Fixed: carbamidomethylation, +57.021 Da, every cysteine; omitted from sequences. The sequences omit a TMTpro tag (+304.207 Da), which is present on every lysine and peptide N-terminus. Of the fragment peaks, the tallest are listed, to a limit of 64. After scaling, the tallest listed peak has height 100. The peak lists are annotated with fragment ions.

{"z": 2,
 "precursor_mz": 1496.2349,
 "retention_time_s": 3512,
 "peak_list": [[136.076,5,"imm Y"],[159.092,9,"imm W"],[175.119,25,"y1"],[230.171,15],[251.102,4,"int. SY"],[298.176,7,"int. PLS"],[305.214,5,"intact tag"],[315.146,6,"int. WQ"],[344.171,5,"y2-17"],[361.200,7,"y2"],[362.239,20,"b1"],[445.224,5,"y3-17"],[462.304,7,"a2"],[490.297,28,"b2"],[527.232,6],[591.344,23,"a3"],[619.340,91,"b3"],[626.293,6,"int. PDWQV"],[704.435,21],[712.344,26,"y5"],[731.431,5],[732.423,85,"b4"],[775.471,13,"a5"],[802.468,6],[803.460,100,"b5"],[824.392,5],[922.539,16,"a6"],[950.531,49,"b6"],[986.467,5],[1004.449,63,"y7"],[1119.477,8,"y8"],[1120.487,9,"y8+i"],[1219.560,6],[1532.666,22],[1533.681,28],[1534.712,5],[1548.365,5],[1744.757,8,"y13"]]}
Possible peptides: {"GQELAFPLSPDWQVDYESYTWR": 0.99}
Mods: only the fixed ones | Matched intensity: 83% | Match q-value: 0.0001 | Protein match: Elongation factor 1-gamma (Eef1g, Q9D8N0) | Location: 379-400 | Species: Mus musculus | Measured neutral mass: 2990.455 Da | Residues whose order the peaks leave open: P7-S9, P10-V14, Y16-E17, S18-T20

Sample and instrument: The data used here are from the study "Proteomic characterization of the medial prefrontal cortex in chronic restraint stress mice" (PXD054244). The sample was obtained from Mus musculus. Experimental condition: material: medial prefrontal cortex. The sample was digested using trypsin. What were the spectra measured on? Orbitrap Fusion Lumos.